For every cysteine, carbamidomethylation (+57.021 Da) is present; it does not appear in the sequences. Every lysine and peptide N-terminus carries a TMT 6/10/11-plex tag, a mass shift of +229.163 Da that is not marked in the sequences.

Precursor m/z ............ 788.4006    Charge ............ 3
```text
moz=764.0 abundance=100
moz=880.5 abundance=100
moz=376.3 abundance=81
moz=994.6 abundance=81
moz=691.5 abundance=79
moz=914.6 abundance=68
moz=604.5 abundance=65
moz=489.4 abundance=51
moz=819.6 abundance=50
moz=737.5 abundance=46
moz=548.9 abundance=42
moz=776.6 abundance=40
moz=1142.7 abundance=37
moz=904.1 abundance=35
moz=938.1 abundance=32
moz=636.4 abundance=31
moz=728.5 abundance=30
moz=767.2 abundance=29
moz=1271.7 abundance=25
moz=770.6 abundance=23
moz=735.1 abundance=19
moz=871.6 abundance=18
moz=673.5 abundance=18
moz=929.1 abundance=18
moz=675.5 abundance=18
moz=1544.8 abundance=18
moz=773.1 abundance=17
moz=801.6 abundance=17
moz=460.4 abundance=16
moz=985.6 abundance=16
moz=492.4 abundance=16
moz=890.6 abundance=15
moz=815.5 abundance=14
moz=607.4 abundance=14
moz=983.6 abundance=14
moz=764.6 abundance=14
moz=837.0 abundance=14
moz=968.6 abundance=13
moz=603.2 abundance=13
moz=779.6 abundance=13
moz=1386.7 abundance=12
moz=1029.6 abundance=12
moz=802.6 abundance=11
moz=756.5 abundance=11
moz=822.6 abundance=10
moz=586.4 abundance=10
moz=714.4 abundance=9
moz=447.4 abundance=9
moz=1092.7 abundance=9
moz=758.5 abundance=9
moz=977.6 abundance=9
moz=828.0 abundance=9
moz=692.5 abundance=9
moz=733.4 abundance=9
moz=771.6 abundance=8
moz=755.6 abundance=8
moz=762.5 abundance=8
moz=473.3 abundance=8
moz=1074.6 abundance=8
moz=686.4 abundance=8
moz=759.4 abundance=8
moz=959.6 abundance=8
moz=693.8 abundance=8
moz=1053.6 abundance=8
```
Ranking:
#1 TEPEEVS[Formyl]IEDSAQSDLK (0.85)
Modifications: formylation on S7; Calculated monoisotopic mass: 2362.1793 Da; Precursor mass error: +0.3 ppm; Explained intensity: 75%; Cleavages seen: 15 of 16; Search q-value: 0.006; Taxon: Homo sapiens
Ions assigned: y1 +K = 376.3, y2 +L = 489.4, y3 +D = 604.5, y4 +S = 691.5, y5 +Q = 819.6, y6 +A = 890.6, y7 +S = 977.6, y8 +D = 1092.7, y14(2+) = 904.1, b2 +TE = 460.4, b4 +PE = 686.4, b5 +E = 815.5, b6 +V = 914.6, b7 +S[Formyl] = 1029.6, b8 +I = 1142.7, b9 +E = 1271.7, b9(2+) = 636.4, b10 +D = 1386.7, b10(2+) = 693.8, b11(2+) +S = 737.5, b12 +A = 1544.8, b12(2+) = 773.1, b13(2+) +Q = 837.0, b14(2+) +S = 880.5, b15(2+) +D = 938.1, b16(2+) +L = 994.6, y3-18 = 586.4, y4-18 = 673.5, y5-18 = 801.6, y7-18 = 959.6, b11-18(2+) = 728.5, b12-18(2+) = 764.0, b13-18(2+) = 828.0, b14-18(2+) = 871.6, b15-18(2+) = 929.1, b16-18(2+) = 985.6, y4 iso1 = 692.5

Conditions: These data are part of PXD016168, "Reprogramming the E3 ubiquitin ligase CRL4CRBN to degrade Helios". Sample from Homo sapiens. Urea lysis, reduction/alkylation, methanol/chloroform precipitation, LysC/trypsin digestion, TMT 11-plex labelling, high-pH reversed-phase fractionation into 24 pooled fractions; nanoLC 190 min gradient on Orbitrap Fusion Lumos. For digestion, trypsin was used. Tandem mass spectra were obtained on Orbitrap Fusion Lumos by means of CID fragmentation. Low-resolution MS/MS; allow 0.5 m/z on fragment masses.